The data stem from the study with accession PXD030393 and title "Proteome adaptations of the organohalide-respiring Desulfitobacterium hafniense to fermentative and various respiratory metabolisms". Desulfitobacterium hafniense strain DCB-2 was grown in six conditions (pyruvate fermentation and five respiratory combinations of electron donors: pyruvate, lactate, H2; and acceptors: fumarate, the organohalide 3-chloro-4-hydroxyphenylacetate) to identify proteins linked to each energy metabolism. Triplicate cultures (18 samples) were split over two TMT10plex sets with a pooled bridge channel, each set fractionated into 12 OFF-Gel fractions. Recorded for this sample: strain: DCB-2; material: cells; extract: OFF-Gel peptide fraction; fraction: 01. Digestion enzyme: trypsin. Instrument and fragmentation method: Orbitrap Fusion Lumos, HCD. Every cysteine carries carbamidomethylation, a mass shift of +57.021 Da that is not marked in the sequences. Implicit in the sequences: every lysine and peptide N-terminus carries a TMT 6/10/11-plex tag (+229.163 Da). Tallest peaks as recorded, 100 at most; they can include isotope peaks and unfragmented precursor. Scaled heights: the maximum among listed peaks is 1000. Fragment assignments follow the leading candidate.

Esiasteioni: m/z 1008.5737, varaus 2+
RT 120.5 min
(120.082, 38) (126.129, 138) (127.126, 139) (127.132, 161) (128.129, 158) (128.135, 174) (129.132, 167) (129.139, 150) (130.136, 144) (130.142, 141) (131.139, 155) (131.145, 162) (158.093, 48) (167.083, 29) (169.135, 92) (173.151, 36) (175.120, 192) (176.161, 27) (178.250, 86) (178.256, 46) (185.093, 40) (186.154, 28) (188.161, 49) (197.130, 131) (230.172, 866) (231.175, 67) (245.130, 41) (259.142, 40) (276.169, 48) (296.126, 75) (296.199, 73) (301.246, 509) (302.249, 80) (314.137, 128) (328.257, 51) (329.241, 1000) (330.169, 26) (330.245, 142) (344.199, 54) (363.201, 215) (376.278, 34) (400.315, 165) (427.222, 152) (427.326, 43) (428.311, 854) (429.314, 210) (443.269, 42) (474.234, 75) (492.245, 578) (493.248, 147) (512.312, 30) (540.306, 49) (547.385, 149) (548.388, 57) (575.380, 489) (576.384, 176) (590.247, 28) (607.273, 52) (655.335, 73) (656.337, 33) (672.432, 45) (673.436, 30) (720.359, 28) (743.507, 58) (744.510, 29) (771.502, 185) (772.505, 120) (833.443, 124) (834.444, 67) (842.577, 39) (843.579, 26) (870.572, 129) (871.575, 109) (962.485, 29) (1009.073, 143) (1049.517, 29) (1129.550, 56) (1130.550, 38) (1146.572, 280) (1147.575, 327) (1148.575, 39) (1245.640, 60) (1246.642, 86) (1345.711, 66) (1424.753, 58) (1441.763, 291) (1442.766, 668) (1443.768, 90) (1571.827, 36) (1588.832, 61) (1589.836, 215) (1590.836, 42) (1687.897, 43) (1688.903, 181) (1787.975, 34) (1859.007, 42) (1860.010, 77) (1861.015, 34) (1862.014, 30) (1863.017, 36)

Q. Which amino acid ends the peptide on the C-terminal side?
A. Arginine, written R.

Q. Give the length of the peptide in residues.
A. Residues: 16.

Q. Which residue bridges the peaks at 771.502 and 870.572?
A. With a residue mass of 99.068, valine (V) matches the gap of 99.070.

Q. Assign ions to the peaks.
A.
- 120.082: imm. F
- 126.129: reporter ion
- 127.126: reporter ion
- 127.132: reporter ion
- 128.129: reporter ion
- 128.135: reporter ion
- 129.132: reporter ion
- 129.139: reporter ion
- 130.136: reporter ion
- 130.142: reporter ion
- 131.139: reporter ion
- 131.145: reporter ion
- 158.093: y1-NH3+
- 167.083: internal PS-H2O
- 169.135: internal PV-CO
- 175.120: y1+
- 185.093: internal PS
- 197.130: internal PV
- 230.172: tag ion
- 231.175: tag ion M+1
- 245.130: internal FP
- 259.142: y2-NH3+
- 276.169: y2+
- 296.126: internal PSE-H2O
- 296.199: internal PVV
- 301.246: a1+
- 302.249: a1+ M+1
- 314.137: internal PSE
- 329.241: b1+
- 330.169: internal SEL
- 330.245: b1+ M+1
- 344.199: internal VFP
- 363.201: y3+
- 400.315: a2+
- 427.222: internal PSEL
- 428.311: b2+
- 429.314: b2+ M+1
- 443.269: internal VFPV
- 474.234: y4-H2O+
- 492.245: y4+
- 493.248: y4+ M+1
- 540.306: internal PSELL
- 547.385: a3+
- 548.388: a3+ M+1
- 575.380: b3+
- 576.384: b3+ M+1
- 590.247: y5-NH3+
- 607.273: y5+
- 655.335: internal PSELLD
- 656.337: internal PSELLD M+1
- 672.432: b4+
- 673.436: b4+ M+1
- 720.359: y6+
- 743.507: a5+
- 744.510: a5+ M+1
- 771.502: b5+
- 772.505: b5+ M+1
- 833.443: y7+
- 834.444: y7+ M+1
- 842.577: a6+
- 843.579: a6+ M+1
- 870.572: b6+
- 871.575: b6+ M+1
- 962.485: y8+
- 1049.517: y9+
- 1129.550: y10-NH3+
- 1130.550: y10-NH3+ M+1
- 1146.572: y10+
- 1147.575: y10+ M+1
- 1148.575: y10+ M+2
- 1245.640: y11+
- 1246.642: y11+ M+1
- 1441.763: y13+
- 1588.832: y14+
- 1687.897: y15+

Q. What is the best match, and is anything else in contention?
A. {"VVFPVVPSELLDESTR": 0.99}

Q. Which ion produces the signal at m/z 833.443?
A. Peak at m/z 833.443, assigned y7+: the last 7 residues (LLDESTR), charge 1+.